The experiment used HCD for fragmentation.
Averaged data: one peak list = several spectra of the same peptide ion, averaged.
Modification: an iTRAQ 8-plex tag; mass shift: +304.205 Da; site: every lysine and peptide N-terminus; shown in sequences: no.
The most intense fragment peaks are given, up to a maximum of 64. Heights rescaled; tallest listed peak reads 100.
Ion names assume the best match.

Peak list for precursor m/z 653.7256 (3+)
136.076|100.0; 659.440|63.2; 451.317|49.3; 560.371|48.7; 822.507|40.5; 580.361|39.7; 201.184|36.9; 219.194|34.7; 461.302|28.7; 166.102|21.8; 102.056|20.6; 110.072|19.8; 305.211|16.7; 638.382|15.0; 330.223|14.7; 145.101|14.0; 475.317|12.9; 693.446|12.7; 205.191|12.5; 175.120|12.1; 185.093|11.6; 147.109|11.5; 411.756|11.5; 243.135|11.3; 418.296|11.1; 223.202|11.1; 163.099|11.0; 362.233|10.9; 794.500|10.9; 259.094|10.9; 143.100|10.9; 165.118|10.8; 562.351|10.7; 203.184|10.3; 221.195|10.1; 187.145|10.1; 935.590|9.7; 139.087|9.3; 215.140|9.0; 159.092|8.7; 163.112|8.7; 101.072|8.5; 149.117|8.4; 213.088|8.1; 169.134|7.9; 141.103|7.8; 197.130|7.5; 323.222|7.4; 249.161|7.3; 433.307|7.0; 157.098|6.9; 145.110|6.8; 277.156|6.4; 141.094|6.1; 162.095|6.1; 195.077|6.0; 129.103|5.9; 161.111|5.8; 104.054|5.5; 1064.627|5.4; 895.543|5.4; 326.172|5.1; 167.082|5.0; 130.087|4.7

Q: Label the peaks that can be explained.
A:
ion	m/z
imm. E	102.056
imm. Y	136.076
int TI-CO	187.145
int TI-H2O	197.130
int TI	215.140
int LE	243.135
int YL-CO	249.161
int YL	277.156
intact tag	305.211
b1	362.233
a2	433.307
y1	451.317
b2	461.302
b3	560.371
y2-H2O	562.351
y2	580.361
b4	659.440
y3	693.446
y4	794.500
b5	822.507
y5	895.543
b6	935.590
b7	1064.627

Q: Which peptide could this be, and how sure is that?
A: GVVVYLETTIEK
Confidence: firm, 99%

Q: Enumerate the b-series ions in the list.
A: b1, b2, b3, b4, b5, b6 and b7.